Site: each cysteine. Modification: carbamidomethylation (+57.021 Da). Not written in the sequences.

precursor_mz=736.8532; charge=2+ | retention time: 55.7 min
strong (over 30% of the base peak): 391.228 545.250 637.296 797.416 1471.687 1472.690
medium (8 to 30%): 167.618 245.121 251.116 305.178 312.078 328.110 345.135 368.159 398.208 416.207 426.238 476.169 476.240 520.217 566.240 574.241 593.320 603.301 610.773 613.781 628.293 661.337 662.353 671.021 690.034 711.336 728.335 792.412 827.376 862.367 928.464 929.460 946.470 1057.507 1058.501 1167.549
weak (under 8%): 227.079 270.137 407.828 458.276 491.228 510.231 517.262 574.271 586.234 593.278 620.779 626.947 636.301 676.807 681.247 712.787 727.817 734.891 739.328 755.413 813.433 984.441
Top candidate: SISQEMGFTTPFK
Posterior probability: 0.99
Precursor mass error: -6.7 ppm
Share of listed intensity explained: 45%
Precursor neutral mass: 1471.692 Da
Matched peaks: 391.228 -> y(3)+ | 1472.690 -> precursor+ | 797.416 -> y(7)+ | 545.250 -> b(5)+ | 593.320 -> y(5)+ | 928.464 -> y(8)+ | 416.207 -> b(4)+ | 628.293 -> y(11)-NH3++ | 1167.549 -> y(10)-H2O+ | 345.135 -> SQE internal | 1057.507 -> y(9)+ | 398.208 -> b(4)-H2O+ | 862.367 -> b(8)-H2O+ | 728.335 -> precursor-NH3++ | 593.278 -> y(10)++ | 270.137 -> b(3)-H2O+

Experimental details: Cleavage enzyme: trypsin.